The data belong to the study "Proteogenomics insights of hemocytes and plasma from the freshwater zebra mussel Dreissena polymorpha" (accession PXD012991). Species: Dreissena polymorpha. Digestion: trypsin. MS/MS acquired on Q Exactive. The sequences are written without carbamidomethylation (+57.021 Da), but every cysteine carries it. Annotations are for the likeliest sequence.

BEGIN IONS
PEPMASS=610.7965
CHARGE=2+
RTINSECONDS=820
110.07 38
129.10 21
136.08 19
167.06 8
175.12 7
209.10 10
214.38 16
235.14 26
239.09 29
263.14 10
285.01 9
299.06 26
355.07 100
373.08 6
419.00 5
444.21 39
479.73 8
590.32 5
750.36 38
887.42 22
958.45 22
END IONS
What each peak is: 175.12 [y1 +R]; 590.32 [y5]; 750.36 [y6 +C]; 887.42 [y7 +H]; 444.21 [y7++]; 958.45 [y8 +A]; 479.73 [y8++]; 263.14 [b2 +VY]; 235.14 [a2]; 209.10 [int. AH]; 110.07 [immonium H]; 136.08 [immonium Y]
Likeliest peptide: VYAHCTNTVR
ID confidence: very strong, 99%
Intensity explained: 53%
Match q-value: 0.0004
Protein match: Heparanase (DPMN_166276, A0A9D4EYP1)
Residues: 425-434
Protein's organism: Dreissena polymorpha